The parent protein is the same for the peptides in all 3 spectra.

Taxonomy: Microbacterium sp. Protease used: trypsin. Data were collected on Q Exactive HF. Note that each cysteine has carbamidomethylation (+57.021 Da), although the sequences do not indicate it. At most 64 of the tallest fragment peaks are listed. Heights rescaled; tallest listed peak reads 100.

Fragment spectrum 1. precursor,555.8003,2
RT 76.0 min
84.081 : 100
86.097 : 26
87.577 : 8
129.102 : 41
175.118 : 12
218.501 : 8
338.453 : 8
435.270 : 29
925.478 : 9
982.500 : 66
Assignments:
175.118,y_1 +R
435.270,y_3 +LF
925.478,y_7
982.500,y_8 +G
84.081,K-17 immonium
86.097,L/I immonium
Leading candidate: KGEFVDLFR, probability 99%

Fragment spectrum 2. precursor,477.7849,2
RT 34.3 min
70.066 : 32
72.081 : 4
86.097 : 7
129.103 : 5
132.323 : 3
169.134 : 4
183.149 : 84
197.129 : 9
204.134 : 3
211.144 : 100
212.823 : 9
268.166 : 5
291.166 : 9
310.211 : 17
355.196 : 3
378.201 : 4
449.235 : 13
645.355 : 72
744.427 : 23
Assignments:
204.134,y_2 +GK
291.166,y_3 +S
378.201,y_4 +S
449.235,y_5 +A
645.355,y_7 +PV
744.427,y_8 +V
211.144,b_2 +PI
310.211,b_3 +V
129.103,y_1-18
183.149,a_2
169.134,int. VP-28
197.129,int. VP
268.166,int. PVA
355.196,int. PVAS
70.066,P immonium
72.081,V immonium
86.097,L/I immonium
Leading candidate: PIVPVASSGK, probability 99%

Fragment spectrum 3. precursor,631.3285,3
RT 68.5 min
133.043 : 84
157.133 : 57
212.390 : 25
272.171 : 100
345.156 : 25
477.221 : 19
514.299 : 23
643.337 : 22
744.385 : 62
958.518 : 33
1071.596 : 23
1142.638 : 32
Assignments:
272.171,y_2 +PR
514.299,y_4 +IE
643.337,y_5 +E
744.385,y_6 +T
958.518,y_8 +TL
1071.596,y_9 +L
1142.638,y_10 +A
345.156,b_3 +LAC
157.133,a_2
477.221,int. PNGHA
133.043,C(cam) immonium
Leading candidate: LACPNGHALTLTEIEPR, probability 99%

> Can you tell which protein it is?
UvrABC system protein A (uvrA, A0AAJ5VDV8, Microbacterium maritypicum).

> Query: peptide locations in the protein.
PIVPVASSGK (2-11), KGEFVDLFR (167-175), LACPNGHALTLTEIEPR (260-276).

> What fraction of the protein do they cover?
A total of 36 of 962 residues (4%).